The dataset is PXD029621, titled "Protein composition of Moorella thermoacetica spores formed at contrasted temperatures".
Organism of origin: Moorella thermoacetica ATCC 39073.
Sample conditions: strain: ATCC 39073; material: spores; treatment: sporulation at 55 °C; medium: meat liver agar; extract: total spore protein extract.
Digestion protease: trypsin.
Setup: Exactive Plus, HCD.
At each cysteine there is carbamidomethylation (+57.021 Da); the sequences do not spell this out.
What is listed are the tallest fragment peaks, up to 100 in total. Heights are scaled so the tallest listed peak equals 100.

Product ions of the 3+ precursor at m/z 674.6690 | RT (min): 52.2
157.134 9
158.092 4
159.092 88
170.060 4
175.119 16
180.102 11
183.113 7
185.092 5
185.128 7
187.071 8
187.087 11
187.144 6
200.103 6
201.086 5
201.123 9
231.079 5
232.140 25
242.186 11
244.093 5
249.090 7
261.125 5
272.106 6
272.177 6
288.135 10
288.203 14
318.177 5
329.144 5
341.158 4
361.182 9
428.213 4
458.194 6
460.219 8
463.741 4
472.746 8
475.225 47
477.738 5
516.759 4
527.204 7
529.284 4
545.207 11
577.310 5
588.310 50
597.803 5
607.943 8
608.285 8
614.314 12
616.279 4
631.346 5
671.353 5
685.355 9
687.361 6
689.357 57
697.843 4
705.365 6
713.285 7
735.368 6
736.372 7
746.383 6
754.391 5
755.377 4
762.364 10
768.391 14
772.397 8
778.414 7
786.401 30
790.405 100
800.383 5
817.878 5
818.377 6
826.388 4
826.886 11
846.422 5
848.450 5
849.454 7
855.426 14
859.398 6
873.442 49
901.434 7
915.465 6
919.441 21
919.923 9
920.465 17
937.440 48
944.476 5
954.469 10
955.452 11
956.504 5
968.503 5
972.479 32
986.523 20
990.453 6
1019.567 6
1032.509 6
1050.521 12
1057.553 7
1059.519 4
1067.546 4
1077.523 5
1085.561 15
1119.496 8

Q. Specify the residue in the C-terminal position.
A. Arginine, R.

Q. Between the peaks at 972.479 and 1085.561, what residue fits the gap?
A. The spacing of 113.082 matches leucine or isoleucine (L/I), whose residue mass is 113.084.

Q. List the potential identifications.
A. {"LKGEGEATWLM[+15.9949]TTINEGR": 0.99}

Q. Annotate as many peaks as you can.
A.
158.092  y1-NH3
159.092  imm(W)
175.119  y1
187.071  internal GE
201.086  internal EA
231.079  internal M[+15.9949]T-H2O
232.140  y2
242.186  b2
244.093  internal NE
249.090  internal M[+15.9949]T
261.125  internal LM[+15.9949]
288.135  internal TW
361.182  y3
458.194  y4-NH3
460.219  y8-H2O^2
475.225  y4
477.738  b9-H2O^2
516.759  y9-H2O^2
588.310  y5
608.285  b11-NH3^2
614.314  b6
685.355  b7
689.357  y6
768.391  b8-H2O
772.397  y7-H2O
786.401  b8
790.405  y7
873.442  y8-CH4SO
937.440  y8
944.476  a9
954.469  b9-H2O
955.452  b9-NH3
972.479  b9
986.523  y9-CH4SO
1032.509  y9-H2O
1050.521  y9
1067.546  b10-H2O
1085.561  b10

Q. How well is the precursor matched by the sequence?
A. Calculated m/z 674.6702 implies an error of -1.8 ppm.

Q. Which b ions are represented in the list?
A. b2, b6, b7, b8, b9 and b10.